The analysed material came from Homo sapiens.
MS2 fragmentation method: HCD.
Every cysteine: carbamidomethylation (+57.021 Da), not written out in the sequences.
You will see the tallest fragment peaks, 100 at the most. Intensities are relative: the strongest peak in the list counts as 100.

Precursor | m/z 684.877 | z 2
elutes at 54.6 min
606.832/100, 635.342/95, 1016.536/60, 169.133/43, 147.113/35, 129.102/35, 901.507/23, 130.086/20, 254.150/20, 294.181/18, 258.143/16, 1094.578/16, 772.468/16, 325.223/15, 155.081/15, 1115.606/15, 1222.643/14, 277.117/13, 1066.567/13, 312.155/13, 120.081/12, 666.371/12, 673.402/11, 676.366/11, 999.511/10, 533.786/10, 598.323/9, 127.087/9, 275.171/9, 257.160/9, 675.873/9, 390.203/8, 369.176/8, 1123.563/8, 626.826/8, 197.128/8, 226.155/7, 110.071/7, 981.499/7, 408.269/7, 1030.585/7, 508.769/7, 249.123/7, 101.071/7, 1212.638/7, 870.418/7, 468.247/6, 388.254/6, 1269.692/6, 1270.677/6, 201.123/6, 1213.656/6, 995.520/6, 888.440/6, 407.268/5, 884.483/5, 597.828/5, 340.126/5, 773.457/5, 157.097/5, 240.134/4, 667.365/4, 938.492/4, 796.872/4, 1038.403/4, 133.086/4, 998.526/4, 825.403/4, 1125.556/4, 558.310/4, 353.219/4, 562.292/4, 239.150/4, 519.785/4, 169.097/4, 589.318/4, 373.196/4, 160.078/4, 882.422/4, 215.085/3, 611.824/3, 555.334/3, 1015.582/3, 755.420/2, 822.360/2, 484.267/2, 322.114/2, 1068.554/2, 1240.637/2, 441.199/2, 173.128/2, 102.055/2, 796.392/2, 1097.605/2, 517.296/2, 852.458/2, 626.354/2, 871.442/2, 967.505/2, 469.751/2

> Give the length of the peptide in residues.
Residues: 12.

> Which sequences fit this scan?
VGPVDEVRELQK 99%

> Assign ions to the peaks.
[(147.113, "y1"), (275.171, "y2"), (388.254, "y3"), (517.296, "y4"), (673.402, "y5"), (772.468, "y6"), (901.507, "y7"), (1016.536, "y8"), (508.769, "y8^2+"), (1115.606, "y9"), (558.310, "y9^2+"), (606.832, "y10^2+"), (1269.692, "y11"), (635.342, "y11^2+"), (157.097, "b2"), (254.150, "b3"), (353.219, "b4"), (468.247, "b5"), (852.458, "b8"), (981.499, "b9"), (1094.578, "b10"), (1222.643, "b11"), (611.824, "b11^2+"), (130.086, "y1-NH3"), (257.160, "y2-H2O"), (258.143, "y2-NH3"), (884.483, "y7-NH3"), (998.526, "y8-H2O"), (999.511, "y8-NH3"), (1097.605, "y9-H2O"), (597.828, "y10-H2O^2+"), (598.323, "y10-NH3^2+"), (626.826, "y11-NH3^2+"), (129.102, "a2"), (226.155, "a3"), (325.223, "a4"), (675.873, "p-H2O^2+"), (676.366, "p-NH3^2+"), (127.087, "int. GP-CO"), (155.081, "int. GP"), (169.133, "int. PV-CO"), (197.128, "int. PV"), (312.155, "int. PVD"), (369.176, "int. GPVD"), (441.199, "int. PVDE"), (101.071, "imm(Q)"), (102.055, "imm(E)")]

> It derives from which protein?
Cathepsin D (CTSD, P07339), residues 302 to 313.

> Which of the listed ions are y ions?
y1, y2, y3, y4, y5, y6, y7, y8, y9, y10 and y11.